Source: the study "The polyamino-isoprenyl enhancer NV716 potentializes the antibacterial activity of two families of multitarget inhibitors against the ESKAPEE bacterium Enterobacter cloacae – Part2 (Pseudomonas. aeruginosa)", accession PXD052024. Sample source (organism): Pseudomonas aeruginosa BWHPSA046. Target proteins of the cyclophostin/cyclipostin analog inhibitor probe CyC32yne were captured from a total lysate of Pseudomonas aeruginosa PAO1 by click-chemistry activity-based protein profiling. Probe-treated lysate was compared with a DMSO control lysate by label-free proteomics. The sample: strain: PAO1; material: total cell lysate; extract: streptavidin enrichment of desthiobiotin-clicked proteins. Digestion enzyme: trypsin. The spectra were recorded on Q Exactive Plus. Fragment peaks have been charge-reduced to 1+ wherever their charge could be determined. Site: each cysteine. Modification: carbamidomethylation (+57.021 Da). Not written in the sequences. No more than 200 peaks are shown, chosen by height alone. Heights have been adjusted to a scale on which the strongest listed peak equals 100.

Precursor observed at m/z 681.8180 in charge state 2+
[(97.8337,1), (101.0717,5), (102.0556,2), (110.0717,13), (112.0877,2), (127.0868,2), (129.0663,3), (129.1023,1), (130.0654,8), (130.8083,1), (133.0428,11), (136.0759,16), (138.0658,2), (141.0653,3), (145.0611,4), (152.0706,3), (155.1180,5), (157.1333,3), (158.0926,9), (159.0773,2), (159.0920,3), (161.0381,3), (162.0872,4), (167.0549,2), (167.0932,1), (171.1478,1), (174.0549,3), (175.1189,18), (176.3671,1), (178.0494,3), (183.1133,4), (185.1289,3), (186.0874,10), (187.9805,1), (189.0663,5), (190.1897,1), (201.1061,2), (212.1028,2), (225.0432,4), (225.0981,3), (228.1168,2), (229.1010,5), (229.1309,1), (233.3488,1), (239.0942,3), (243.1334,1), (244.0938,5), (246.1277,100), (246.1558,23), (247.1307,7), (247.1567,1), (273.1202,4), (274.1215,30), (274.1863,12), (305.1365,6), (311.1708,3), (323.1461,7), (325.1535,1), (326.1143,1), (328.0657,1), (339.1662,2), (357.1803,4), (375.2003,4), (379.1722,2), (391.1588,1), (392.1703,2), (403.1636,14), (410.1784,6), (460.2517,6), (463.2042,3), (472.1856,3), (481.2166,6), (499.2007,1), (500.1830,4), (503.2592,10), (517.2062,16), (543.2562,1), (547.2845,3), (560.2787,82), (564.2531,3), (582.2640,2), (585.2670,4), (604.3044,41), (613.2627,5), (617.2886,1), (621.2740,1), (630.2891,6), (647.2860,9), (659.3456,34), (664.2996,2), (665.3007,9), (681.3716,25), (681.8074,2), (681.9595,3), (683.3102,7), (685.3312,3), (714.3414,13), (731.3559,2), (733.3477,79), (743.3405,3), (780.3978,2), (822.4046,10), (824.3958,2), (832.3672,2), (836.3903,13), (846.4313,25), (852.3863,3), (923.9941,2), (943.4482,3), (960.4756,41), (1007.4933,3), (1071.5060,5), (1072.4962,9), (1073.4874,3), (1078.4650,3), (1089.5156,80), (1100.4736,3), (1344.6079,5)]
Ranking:
1. CIENIEGSGEVR (99%)
Calculated monoisotopic mass: 1361.6245 Da; Bond coverage: 9 of 11; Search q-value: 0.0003
Assignments: 102.0556: imm E, 112.0877: imm R-NH3, 133.0428: a1+, 145.0611: int GS, 158.0926: y1-NH3+, 175.1189: y1+, 243.1334: int IE, 244.0938: int EN, 246.1277: a2+, 247.1307: a2+ iso1, 274.1215: b2+, 274.1863: y2+, 403.1636: b3+, 460.2517: y4+, 499.2007: b4-H2O+, 500.1830: b4-NH3+, 517.2062: b4+, 547.2845: y5+, 604.3044: y6+, 613.2627: b5-NH3+, 630.2891: b5+, 733.3477: y7+, 846.4313: y8+, 943.4482: y9-NH3+, 960.4756: y9+, 1071.5060: y10-H2O+, 1072.4962: y10-NH3+, 1089.5156: y10+